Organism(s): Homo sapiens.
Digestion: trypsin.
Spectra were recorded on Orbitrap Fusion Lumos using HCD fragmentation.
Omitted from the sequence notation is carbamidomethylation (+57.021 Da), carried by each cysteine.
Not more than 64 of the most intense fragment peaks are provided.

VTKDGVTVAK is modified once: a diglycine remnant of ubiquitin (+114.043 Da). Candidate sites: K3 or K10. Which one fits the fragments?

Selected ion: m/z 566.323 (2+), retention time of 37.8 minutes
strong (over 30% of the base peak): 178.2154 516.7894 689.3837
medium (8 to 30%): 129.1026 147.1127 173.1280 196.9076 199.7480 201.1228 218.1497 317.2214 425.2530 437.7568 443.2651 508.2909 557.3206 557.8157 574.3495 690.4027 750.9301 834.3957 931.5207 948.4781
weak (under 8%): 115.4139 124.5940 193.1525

The observation of y2 at 218.1497, y6 at 574.3495 and y7 at 689.3837 is consistent with K3 and inconsistent with K10. Assigned site K3: VTK[GG]DGVTVAK.

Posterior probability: 0.99
Peak assignments:
y1: 147.1127
y2: 218.1497
y3: 317.2214
y6: 574.3495
y7: 689.3837
y8: 931.5207
y9(2+): 516.7894
b2: 201.1228
b3: 443.2651
y1-H2O: 129.1026
b3-H2O: 425.2530
a2: 173.1280
precursor-H2O(2+): 557.3206
precursor-NH3(2+): 557.8157